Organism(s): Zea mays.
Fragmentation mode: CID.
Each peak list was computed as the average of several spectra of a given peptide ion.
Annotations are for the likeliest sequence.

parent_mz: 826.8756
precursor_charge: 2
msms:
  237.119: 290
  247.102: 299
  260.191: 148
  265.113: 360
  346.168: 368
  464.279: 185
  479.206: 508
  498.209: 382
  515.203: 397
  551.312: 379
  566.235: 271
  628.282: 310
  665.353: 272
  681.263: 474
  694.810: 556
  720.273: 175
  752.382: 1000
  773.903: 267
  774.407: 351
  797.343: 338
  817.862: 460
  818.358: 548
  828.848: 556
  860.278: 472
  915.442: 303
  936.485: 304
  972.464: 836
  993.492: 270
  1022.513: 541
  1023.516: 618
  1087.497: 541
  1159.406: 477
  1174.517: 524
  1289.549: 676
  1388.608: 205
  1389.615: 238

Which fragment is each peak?
260.191 is y2, 464.279 is y4, 551.312 is y5, 665.353 is y6, 752.382 is y7, 915.442 is y8, 972.464 is y9, 1087.497 is y10, 1174.517 is y11, 1289.549 is y12, 1388.608 is y13, 694.810 is y13++, 265.113 is b2, 479.206 is b4, 566.235 is b5, 681.263 is b6, 247.102 is b2-H2O, 346.168 is b3-H2O, 720.273 is b7-H2O, 237.119 is a2, 817.862 is parent-H2O++, 818.358 is parent-H2O++ iso1, 1389.615 is y13 iso1

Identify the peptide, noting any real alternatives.
YTVDSDGYSNSGFLK
Certainty: high

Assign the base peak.
Assignment for m/z 752.382: y7, i.e. the last 7 residues (SNSGFLK), charge 1+.

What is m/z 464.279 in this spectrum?
That's y4 at m/z 464.279, in other words the last 4 residues (GFLK), charge 1+.

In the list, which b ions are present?
b2, b4, b5 and b6.

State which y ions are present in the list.
y2, y4, y5, y6, y7, y8, y9, y10, y11, y12 and y13.